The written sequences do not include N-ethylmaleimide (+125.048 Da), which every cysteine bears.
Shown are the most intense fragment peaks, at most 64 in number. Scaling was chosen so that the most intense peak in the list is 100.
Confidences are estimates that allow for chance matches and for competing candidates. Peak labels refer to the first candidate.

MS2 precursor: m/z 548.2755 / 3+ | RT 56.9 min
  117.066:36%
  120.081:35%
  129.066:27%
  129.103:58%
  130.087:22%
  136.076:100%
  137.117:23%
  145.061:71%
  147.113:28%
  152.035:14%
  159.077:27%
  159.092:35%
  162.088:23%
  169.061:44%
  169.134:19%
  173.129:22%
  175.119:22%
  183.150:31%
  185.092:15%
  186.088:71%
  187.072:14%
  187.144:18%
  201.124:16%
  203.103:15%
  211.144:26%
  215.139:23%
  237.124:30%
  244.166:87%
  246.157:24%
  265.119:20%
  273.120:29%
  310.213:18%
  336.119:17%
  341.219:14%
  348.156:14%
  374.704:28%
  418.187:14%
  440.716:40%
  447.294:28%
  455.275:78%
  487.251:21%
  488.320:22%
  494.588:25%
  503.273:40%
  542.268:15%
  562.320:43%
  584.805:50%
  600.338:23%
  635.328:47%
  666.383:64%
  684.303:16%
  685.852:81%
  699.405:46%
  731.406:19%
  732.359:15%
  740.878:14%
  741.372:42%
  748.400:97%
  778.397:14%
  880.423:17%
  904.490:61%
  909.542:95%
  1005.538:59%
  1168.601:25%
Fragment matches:
- 147.113: y1
- 447.294: y4
- 562.320: y5
- 748.400: y6
- 374.704: y6^2+
- 904.490: y8
- 1005.538: y9
- 503.273: y9^2+
- 1168.601: y10
- 584.805: y10^2+
- 635.328: y11^2+
- 685.852: y12^2+
- 778.397: y14^2+
- 145.061: b2
- 273.120: b3
- 129.103: y1-H2O
- 130.087: y1-NH3
- 740.878: y13-H2O^2+
- 741.372: y13-NH3^2+
- 117.066: a2
- 542.268: prec-H2O^3+
- 159.077: TG internal
- 185.092: TT-H2O internal
- 187.072: DA internal
- 203.103: TT internal
- 237.124: TY-CO internal
- 265.119: TY internal
- 136.076: immonium Y
- 159.092: immonium W
Top hit: SGQTTYTGVWDATKK
Confidence in the match: firm
Formula: C72H111N19O25 | Calculated monoisotopic mass: 1641.7999 Da | Error: +2.9 ppm | Matched intensity: 51% | Bonds covered: 11 of 14 | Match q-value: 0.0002 | Precursor neutral mass: 1641.805 Da
Likely interfering peptide: GQPIVLGADPK/2 at m/z 547.82, with b2 186.088, y2 244.166, y5 487.251, y6 600.338, y7 699.405, y9 909.542

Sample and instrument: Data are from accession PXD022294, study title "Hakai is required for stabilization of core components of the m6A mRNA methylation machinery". organism=Drosophila melanogaster. Recorded for this sample: strain: S2R+; material: cells; silac mix: Hakai knockdown (heavy) vs lacZ control knockdown (light), forward. Proteins were cut into peptides with trypsin. Spectra from Q Exactive Plus, fragmentation method HCD.